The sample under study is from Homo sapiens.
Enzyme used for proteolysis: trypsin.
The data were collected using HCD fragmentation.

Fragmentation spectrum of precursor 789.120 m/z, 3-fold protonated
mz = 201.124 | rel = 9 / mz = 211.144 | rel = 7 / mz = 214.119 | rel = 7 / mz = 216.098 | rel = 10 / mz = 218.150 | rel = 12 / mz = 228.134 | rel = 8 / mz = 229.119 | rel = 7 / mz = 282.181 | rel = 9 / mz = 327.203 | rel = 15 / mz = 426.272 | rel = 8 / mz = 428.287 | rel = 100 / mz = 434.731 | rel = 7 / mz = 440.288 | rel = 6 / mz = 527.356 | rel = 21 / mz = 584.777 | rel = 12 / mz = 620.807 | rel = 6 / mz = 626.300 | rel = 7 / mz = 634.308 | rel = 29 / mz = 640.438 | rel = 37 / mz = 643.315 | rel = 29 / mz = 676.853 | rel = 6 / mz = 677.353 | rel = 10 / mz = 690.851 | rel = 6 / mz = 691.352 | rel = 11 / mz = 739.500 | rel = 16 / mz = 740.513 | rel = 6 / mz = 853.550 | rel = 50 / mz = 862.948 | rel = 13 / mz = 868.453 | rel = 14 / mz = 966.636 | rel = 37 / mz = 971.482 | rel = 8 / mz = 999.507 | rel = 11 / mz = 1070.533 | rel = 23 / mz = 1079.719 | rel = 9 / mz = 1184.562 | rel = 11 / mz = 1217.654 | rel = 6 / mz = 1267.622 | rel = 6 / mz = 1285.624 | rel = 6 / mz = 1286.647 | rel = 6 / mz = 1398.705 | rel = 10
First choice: [Carbamyl]-VKNEKLNMANTLINVIVPLAK
Posterior probability: 90%
Lower-ranked matches: none
Modifications: carbamylation on the N-terminus
Elemental formula: C105H185N29O30S
Bonds covered: 8 of 20
Residues whose order the peaks leave open: V1-T11, P18-L19, A20-K21
Peaks accounted for: 218.150 is y2, 428.287 is y4, 527.356 is y5, 640.438 is y6, 739.500 is y7, 853.550 is y8, 966.636 is y9, 1079.719 is y10, 1286.647 is b11, 201.124 is y2-NH3, 211.144 is int(PL), 214.119 is int(NV), 216.098 is int(NT), 228.134 is int(LN), 282.181 is int(PLA), 327.203 is int(INV), 426.272 is int(NVIV), 440.288 is int(LINV)